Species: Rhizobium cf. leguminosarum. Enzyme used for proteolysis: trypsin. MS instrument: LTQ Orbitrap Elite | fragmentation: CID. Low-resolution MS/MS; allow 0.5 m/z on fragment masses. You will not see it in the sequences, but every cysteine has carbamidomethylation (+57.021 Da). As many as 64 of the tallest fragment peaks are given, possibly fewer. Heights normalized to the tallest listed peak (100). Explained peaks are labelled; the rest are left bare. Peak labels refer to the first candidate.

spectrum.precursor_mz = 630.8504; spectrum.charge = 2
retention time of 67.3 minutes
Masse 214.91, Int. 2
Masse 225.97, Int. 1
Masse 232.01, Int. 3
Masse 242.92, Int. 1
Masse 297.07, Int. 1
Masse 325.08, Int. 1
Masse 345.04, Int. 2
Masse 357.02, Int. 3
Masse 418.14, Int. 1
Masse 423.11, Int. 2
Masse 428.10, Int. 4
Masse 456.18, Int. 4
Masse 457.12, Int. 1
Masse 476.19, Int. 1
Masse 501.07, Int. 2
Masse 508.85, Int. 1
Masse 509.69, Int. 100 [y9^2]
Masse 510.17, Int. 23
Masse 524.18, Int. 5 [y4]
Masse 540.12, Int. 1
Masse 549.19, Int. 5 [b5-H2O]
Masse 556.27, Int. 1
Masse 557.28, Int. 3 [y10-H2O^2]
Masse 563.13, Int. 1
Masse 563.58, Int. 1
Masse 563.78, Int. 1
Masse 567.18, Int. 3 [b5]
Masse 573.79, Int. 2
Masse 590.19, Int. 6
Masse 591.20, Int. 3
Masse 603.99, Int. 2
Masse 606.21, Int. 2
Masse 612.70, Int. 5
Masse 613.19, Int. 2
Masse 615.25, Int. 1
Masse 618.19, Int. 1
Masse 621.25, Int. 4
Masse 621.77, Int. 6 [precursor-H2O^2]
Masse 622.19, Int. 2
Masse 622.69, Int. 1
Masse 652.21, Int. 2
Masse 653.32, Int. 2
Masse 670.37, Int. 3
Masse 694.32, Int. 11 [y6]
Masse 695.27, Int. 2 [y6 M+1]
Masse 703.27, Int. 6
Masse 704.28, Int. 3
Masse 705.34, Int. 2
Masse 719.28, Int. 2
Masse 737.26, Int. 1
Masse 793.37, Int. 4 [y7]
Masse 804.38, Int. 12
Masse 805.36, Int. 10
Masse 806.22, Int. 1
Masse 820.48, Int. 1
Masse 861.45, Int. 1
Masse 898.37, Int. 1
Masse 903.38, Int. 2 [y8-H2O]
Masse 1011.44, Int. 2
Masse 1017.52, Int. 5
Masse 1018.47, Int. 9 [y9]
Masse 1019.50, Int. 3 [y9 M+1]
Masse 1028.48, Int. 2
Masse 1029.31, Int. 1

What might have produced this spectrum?
EIPQVGLTTFR
Probability: 0.99
Other contenders: none close

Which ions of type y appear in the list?
y4, y6, y7 and y9.

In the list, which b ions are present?
b5.

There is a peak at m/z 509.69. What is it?
You are looking at y9^2 at m/z 509.69, which corresponds to the last 9 residues (PQVGLTTFR), charge 2+.